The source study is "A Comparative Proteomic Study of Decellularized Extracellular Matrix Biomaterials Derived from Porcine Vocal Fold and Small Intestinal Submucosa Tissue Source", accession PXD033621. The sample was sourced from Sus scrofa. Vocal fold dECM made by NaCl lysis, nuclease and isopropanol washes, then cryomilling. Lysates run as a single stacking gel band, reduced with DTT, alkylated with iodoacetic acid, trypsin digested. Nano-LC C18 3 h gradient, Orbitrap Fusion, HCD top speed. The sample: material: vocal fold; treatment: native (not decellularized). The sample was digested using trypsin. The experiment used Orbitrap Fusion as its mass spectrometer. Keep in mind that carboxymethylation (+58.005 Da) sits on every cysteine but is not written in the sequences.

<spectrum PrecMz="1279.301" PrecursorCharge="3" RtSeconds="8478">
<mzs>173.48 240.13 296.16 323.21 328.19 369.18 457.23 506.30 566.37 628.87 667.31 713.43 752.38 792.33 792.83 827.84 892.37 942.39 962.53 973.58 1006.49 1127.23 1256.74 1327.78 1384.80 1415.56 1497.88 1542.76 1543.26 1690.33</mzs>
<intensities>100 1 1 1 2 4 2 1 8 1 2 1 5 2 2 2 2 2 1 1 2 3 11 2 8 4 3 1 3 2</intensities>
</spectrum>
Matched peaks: {"240.13": "int PAA", "296.16": "int PPT", "323.21": "int PPK", "328.19": "b3", "369.18": "int PAAE", "457.23": "b4", "506.30": "int PPTPI", "566.37": "y5", "628.87": "y11^2+", "667.31": "int PPTPIC", "713.43": "y6", "752.38": "b7", "962.53": "b9", "1256.74": "y11", "1327.78": "y12", "1384.80": "y13", "1497.88": "y14", "1542.76": "y28^2+", "1543.26": "y28^2+ 13C", "1690.33": "y31^2+"}
Potential peptides:
1) VDIEPPTPICPEICSCPAAEVLGAPSVFLFPPKPK (probable)
PTMs: only the fixed ones
Elemental formula: C175H271N37O53S3
Monoisotopic mass: 3834.8810 Da
Explained intensity: 34%
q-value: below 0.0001
Observed mass: 3834.881 Da
Stretches of unproven order: V1-I3, P5-T7, P8-I9, C10-V21, P25-L29, P31-K35